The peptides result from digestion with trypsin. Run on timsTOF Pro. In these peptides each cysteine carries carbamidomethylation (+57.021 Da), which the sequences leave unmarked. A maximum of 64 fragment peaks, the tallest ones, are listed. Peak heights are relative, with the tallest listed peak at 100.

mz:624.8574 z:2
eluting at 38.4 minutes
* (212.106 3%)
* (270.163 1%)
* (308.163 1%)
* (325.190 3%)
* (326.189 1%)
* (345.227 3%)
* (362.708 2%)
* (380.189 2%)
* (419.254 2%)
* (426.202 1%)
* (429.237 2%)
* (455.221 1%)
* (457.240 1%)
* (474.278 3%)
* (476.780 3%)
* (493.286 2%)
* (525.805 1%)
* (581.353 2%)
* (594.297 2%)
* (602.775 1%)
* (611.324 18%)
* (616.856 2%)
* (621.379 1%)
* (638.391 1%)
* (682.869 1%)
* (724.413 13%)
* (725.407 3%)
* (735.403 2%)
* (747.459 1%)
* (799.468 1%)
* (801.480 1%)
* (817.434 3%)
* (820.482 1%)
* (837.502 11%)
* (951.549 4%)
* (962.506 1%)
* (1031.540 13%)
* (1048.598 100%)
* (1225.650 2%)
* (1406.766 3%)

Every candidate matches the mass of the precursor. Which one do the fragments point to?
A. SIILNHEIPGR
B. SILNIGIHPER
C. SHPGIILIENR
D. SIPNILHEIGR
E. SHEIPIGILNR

D, SIPNILHEIGR. How many b and y ions does each candidate match? 1 for A, 1 for B, 0 for C, 9 for D and 0 for E.

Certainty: 99%
Peak labels:
m/z 212.106: int PN
m/z 325.190: int IPN
m/z 345.227: y3
m/z 362.708: y6^2+
m/z 419.254: y7^2+
m/z 457.240: y4-17
m/z 474.278: y4
m/z 581.353: y10^2+
m/z 594.297: y5-17
m/z 611.324: y5
m/z 638.391: b6
m/z 724.413: y6
m/z 820.482: y7-17
m/z 837.502: y7
m/z 951.549: y8
m/z 1048.598: y9